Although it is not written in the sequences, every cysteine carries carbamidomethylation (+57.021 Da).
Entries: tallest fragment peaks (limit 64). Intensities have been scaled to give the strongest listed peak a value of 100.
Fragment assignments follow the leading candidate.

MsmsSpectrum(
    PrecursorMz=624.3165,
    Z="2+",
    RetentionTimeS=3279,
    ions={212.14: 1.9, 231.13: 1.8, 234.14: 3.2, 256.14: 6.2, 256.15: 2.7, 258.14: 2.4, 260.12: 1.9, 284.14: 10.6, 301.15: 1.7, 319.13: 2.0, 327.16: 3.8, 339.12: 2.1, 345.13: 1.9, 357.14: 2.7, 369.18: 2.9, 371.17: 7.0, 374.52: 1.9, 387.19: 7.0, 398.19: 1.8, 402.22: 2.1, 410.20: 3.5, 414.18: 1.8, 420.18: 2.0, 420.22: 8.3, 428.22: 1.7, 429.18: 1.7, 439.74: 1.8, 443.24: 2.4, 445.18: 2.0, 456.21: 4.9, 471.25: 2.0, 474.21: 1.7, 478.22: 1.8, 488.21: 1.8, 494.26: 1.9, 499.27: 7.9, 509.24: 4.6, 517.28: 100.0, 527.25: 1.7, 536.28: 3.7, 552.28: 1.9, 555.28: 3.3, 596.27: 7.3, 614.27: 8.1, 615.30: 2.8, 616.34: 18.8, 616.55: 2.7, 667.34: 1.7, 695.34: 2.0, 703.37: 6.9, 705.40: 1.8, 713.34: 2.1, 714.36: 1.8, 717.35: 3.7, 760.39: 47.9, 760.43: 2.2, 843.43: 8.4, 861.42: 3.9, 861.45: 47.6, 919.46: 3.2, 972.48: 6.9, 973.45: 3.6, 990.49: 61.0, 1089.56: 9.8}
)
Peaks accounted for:
- 234.14: y2 +SK
- 420.22: y3 +W
- 517.28: y4 +P
- 616.34: y5 +V
- 703.37: y6 +S
- 760.39: y7 +G
- 861.45: y8 +T
- 990.49: y9 +E
- 1089.56: y10 +V
- 258.14: b3 +SAV
- 387.19: b4 +E
- 402.22: y3-H2O
- 499.27: y4-H2O
- 843.43: y8-H2O
- 972.48: y9-H2O
- 973.45: y9-NH3
- 536.28: y10-H2O++
- 369.18: b4-H2O
- 614.27: b7-H2O
- 713.34: b8-H2O
- 615.30: parent-H2O++
- 256.14: internal PW-CO
- 284.14: internal PW
- 371.17: internal PWS
Best match: SAVETGSVPWSK
Reliability: near certain
PTMs: none
Formula: C55H86N14O19
Precursor error: -0.7 ppm
Bonds covered: 9 of 11
Protein: V-type proton ATPase catalytic subunit A (vma1, P31406)
Taxon: Schizosaccharomyces pombe
Neutral mass: 1246.618 Da
Order taken from the database: S1-A2, S11-K12

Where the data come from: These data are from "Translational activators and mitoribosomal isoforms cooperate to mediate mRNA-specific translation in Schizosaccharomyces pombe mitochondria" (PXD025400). Sample organism: Schizosaccharomyces pombe 927. Sample conditions: material: mitochondria; extract: anti-cMyc immunoprecipitate. The proteins had been digested by trypsin. Acquired on timsTOF Pro.